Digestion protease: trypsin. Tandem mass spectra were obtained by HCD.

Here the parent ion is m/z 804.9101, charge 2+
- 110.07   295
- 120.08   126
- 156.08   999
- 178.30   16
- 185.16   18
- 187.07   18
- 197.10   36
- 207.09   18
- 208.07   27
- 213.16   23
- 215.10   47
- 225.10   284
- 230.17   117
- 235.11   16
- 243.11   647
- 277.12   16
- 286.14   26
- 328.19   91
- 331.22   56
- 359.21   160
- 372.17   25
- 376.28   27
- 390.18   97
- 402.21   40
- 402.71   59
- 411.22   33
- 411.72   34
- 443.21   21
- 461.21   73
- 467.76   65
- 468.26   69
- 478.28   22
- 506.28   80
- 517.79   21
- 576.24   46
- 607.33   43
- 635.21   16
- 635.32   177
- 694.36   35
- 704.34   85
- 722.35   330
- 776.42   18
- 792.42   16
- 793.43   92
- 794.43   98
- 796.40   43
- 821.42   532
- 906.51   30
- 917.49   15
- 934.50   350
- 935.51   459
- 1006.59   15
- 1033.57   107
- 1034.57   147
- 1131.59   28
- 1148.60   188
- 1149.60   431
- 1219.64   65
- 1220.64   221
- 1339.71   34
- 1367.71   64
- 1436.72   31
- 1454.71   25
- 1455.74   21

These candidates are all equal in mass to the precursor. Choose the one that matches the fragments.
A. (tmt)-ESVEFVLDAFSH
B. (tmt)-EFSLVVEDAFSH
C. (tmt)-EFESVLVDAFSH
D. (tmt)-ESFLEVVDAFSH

Chosen: C ((tmt)-EFESVLVDAFSH).

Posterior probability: 99%
Ion assignments:
imm H 110.07
imm F 120.08
y1 156.08
int. VL-CO 185.16
int. DA 187.07
int. VL 213.16
int. VD 215.10
y2-H2O 225.10
intact tag 230.17
int. FS 235.11
y2 243.11
int. FE 277.12
int. VDA 286.14
int. LVD 328.19
a1 331.22
b1 359.21
y3-H2O 372.17
y3 390.18
y4-H2O 443.21
y4 461.21
a2 478.28
b2 506.28
y5 576.24
a3 607.33
b3 635.32
a4 694.36
b4-H2O 704.34
b4 722.35
a5 793.43
b5 821.42
a6 906.51
b6 934.50
b7 1033.57
b8 1148.60
b9 1219.64